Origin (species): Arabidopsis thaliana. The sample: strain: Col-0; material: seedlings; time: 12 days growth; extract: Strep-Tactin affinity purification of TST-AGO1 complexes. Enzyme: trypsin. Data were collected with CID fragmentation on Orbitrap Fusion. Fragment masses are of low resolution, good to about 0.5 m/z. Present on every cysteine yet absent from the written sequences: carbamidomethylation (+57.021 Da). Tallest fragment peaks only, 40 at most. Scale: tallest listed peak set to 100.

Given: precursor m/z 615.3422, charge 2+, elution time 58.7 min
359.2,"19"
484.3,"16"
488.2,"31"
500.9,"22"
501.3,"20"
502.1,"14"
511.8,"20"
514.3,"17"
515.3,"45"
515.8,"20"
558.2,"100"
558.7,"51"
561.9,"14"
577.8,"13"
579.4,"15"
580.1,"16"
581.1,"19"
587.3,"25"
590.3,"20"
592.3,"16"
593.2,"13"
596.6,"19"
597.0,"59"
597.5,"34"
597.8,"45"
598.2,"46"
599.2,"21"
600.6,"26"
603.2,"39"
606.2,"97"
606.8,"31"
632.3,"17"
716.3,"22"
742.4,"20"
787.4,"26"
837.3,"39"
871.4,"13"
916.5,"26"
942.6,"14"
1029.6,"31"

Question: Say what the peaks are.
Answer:
359.2	y3 +ALR
488.2	y4 +E
587.3	y5 +V
716.3	y6 +E
787.4	y7 +A
916.5	y8 +E
1029.6	y9 +L
515.3	y9^2
514.3	b5
742.4	b7 +EV
871.4	b8 +E
942.6	b9 +A
606.2	prec-H2O^2

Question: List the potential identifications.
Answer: SILEAEVEALR - firm

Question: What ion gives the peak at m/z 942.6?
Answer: m/z 942.6 is b9: the first 9 residues (SILEAEVEA), charge 1+.